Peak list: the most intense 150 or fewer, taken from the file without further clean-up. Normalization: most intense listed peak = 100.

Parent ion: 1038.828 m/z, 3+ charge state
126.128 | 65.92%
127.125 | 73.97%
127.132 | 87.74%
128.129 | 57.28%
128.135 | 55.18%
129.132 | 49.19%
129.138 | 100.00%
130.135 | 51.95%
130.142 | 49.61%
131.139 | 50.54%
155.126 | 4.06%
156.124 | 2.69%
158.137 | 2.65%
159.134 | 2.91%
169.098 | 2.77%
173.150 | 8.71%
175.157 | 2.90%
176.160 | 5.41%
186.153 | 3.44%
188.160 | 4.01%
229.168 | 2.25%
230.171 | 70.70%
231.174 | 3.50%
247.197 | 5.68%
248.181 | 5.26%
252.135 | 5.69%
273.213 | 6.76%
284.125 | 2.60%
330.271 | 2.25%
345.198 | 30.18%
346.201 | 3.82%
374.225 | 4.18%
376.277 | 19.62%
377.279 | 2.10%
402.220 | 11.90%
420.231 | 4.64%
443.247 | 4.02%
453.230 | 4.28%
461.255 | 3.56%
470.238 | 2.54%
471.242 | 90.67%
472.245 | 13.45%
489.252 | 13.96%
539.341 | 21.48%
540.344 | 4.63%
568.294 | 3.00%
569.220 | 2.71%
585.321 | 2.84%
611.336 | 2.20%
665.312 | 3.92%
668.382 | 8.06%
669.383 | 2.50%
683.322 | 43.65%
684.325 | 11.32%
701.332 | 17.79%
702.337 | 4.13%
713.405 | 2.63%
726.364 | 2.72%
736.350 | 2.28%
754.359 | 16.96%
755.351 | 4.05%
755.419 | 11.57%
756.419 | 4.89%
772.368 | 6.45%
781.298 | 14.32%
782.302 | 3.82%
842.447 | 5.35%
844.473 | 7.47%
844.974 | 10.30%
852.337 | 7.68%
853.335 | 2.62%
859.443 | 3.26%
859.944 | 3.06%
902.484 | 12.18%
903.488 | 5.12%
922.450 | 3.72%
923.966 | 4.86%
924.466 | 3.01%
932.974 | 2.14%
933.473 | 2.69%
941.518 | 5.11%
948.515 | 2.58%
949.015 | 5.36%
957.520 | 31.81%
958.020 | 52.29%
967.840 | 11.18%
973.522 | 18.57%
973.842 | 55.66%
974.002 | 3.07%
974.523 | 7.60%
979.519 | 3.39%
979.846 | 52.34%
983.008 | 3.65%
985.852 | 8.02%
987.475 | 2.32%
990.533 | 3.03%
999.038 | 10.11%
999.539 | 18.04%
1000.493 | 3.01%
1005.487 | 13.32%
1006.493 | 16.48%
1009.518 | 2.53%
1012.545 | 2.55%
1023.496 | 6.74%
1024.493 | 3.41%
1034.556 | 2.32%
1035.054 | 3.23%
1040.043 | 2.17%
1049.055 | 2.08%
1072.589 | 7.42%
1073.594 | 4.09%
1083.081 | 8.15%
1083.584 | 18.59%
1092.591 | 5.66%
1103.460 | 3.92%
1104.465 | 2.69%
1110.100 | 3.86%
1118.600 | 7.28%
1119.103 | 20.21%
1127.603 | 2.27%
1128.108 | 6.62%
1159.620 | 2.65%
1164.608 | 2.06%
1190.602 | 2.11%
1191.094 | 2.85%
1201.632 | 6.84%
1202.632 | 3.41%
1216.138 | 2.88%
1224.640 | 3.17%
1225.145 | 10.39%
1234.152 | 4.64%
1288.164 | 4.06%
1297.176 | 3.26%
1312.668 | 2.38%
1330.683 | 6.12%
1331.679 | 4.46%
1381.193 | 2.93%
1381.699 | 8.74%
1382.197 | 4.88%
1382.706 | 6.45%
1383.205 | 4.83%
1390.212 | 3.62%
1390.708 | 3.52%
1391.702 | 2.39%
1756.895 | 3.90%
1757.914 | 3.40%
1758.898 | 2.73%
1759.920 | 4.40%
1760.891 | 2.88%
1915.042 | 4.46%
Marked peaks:
| m/z | ion |
|---|---|
| 376.277 | y1 |
| 539.341 | y2 |
| 668.382 | y3 |
| 755.419 | y4 |
| 902.484 | y5 |
| 973.522 | y6 |
| 1072.589 | y7 |
| 1201.632 | y8 |
| 1330.683 | y9 |
| 844.473 | y10^2 |
| 957.520 | y12^2 |
| 345.198 | b1 |
| 402.220 | b2 |
| 569.220 | b3 |
| 781.298 | b5 |
| 852.337 | b6 |
| 1312.668 | y9-18 |
| 948.515 | y12-18^2 |
| 949.015 | y12-17^2 |
| 999.038 | y13-98^2 |
| 1034.556 | y14-98^2 |
| 1083.081 | y15-98^2 |
| 1118.600 | y16-98^2 |
| 1224.640 | y18-98^2 |
| 471.242 | b3-98 |
| 568.294 | b4-98 |
| 683.322 | b5-98 |
| 754.359 | b6-98 |
| 922.450 | b8-98 |
| 1103.460 | b9-98 |
| 374.225 | a2 |
| 169.098 | internal-AP |
| 284.125 | internal-PDA |
| 713.405 | internal-PEK(tmt)E |
| 842.447 | internal-PEK(tmt)EE |
| 933.473 | internal-PAT(ph)PEK(tmt) |
| 941.518 | internal-PEK(tmt)EEV |
| 230.171 | tag ion |
| 126.128 | tag reporter |
| 127.125 | tag reporter |
| 127.132 | tag reporter |
| 128.129 | tag reporter |
| 128.135 | tag reporter |
| 129.132 | tag reporter |
| 129.138 | tag reporter |
| 130.135 | tag reporter |
| 130.142 | tag reporter |
| 131.139 | tag reporter |
| 231.174 | tag ion iso1 |
| 346.201 | b1 iso1 |
| 377.279 | y1 iso1 |
| 472.245 | b3-98 iso1 |
| 540.344 | y2 iso1 |
| 669.383 | y3 iso1 |
| 684.325 | b5-98 iso1 |
| 756.419 | y4 iso1 |
| 782.302 | b5 iso1 |
| 844.974 | y10^2 iso1 |
| 853.335 | b6 iso1 |
| 903.488 | y5 iso1 |
| 958.020 | y12^2 iso1 |
| 974.523 | y6 iso1 |
| 999.539 | y13-98^2 iso1 |
| 1035.054 | y14-98^2 iso1 |
| 1073.594 | y7 iso1 |
| 1083.584 | y15-98^2 iso1 |
| 1104.465 | b9-98 iso1 |
| 1202.632 | y8 iso1 |
| 1331.679 | y9 iso1 |
Assignment: (tmt)-DGS(ph)PDAPAT(ph)PEK(tmt)EEVAFSEYK(tmt) - 99%
Mods: a TMT 6/10/11-plex tag on the N-terminus, phosphorylation on S3, phosphorylation on T9, a TMT 6/10/11-plex tag on K12 and a TMT 6/10/11-plex tag on K21
Formula: C123[13C]12H209N26[15N]3O50P2
Intensity explained: 73%
Backbone bonds with an ion: 16 of 20
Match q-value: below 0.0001
Stretches of unproven order: P4-D5, P7-T9, P10-E11

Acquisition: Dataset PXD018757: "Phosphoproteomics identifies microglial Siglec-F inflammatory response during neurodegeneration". The sample analysed here came from Mus musculus. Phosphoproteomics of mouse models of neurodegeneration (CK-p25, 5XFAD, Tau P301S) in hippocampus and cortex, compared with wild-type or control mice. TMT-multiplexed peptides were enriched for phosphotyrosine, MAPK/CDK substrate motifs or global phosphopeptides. Experimental condition: method: TMT labelled, phosphopeptide enrichment, LC-MS/MS. Enzyme: trypsin. Which fragmentation method? HCD.